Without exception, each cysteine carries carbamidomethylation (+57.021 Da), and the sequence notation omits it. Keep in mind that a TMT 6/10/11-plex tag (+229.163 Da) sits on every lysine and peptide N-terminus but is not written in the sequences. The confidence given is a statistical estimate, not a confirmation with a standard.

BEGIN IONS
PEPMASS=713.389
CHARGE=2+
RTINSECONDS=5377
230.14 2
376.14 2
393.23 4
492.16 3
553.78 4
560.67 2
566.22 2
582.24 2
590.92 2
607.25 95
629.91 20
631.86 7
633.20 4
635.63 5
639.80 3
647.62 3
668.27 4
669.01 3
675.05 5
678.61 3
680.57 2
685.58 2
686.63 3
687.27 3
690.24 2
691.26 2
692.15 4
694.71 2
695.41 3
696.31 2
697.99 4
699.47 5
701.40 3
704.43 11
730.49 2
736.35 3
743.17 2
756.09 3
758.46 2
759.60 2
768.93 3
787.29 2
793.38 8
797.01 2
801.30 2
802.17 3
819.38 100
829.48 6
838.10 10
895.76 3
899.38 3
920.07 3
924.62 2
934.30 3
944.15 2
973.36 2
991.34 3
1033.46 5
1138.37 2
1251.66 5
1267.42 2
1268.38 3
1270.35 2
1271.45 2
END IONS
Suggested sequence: YVDWPTFLR (99%)
Molecular formula: C67[13C]4H101N14[15N]O16 | Intensity explained: 59% | Backbone bonds with an ion: 7 of 8 | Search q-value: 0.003 | Source protein: PHD finger protein 24 (Phf24, Q80TL4) | Location: 370-378 | Species: Mus musculus | Stretches of unproven order: P5-T6
Labelled peaks:
y_6 819.38
b_3 607.25
precursor-H2O++ 704.43
b_4 793.38
b_8 1251.66
y_8 1033.46
b_1 393.23
y_5 633.20
b_2 492.16
y_7 934.30
b_6 991.34
y_6-H2O 801.30
b_7 1138.37

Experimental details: In terms of species, the sample is from Mus musculus. Proteins were cut into peptides with trypsin. Peptide fragmentation: CID. The fragment scans are low resolution (about ±0.5 m/z).